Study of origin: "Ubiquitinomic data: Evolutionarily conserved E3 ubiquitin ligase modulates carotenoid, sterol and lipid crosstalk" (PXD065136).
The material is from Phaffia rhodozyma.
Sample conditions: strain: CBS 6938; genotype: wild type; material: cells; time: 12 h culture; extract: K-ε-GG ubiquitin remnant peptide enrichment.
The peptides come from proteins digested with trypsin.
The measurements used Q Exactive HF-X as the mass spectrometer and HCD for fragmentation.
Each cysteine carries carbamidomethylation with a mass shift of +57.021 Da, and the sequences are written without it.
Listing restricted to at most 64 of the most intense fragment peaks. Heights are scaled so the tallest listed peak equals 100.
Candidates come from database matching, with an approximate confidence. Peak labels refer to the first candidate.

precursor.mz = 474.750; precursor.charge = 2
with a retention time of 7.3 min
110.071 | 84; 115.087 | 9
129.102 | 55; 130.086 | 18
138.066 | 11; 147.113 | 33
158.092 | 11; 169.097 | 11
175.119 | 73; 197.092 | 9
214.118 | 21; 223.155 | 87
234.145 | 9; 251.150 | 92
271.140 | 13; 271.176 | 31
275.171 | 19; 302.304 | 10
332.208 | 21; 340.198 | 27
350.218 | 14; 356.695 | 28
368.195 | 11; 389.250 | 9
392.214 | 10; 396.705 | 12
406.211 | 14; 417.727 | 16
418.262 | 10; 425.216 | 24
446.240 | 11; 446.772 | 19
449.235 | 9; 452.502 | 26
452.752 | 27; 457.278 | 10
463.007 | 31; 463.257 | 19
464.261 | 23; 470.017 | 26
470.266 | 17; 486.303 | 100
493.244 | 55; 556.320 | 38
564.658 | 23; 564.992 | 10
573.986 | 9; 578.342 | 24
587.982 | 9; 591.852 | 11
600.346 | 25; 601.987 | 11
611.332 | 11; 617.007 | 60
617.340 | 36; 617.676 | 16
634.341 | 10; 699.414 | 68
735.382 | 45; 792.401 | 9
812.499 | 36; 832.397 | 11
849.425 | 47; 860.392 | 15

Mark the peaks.
147.113 → y1 +K
275.171 → y3 +GA
406.211 → y4 +M
493.244 → y5 +S
735.382 → y6 +K(gg)
368.195 → y6^2+
849.425 → y7 +N
425.216 → y7^2+
214.118 → b2 +VN
129.102 → y1-H2O
130.086 → y1-NH3
832.397 → y7-NH3
197.092 → b2-NH3

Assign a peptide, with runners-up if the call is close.
VNK(gg)SMGAK - very high

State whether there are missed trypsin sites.
None were missed.

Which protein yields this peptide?
60S ribosomal protein L27 (A0A0F7SI52), residues 53 to 60.

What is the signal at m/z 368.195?
The signal at m/z 368.195 corresponds to y6^2+, namely the last 6 residues (KSMGAK), charge 2+.